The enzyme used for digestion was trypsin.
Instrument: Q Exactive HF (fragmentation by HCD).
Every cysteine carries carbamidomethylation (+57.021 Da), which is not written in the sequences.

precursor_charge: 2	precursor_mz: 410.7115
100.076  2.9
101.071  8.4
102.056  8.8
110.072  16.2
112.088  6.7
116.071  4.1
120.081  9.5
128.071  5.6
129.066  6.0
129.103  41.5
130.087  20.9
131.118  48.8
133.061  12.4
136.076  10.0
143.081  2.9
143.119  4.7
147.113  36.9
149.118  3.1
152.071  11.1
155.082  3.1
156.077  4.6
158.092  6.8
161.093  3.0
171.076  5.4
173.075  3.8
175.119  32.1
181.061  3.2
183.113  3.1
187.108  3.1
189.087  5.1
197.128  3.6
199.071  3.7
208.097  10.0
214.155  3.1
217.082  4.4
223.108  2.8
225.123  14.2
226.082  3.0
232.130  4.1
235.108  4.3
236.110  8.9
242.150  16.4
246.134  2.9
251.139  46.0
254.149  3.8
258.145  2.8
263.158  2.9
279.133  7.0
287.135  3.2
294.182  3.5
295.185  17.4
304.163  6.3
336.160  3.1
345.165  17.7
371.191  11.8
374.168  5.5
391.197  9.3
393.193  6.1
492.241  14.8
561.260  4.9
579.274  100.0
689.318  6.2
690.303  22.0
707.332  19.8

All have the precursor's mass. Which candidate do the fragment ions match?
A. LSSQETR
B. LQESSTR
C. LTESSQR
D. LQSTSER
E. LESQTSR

Candidate D, LQSTSER.

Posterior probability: 99%
Peak assignments: 175.119 y1 | 304.163 y2 | 391.197 y3 | 492.241 y4 | 579.274 y5 | 707.332 y6 | 242.150 b2 | 158.092 y1-NH3 | 287.135 y2-NH3 | 374.168 y3-NH3 | 561.260 y5-H2O | 689.318 y6-H2O | 690.303 y6-NH3 | 345.165 y6-H2O++ | 225.123 b2-NH3 | 214.155 a2 | 101.071 Q immonium | 102.056 E immonium | 112.088 R-NH3 immonium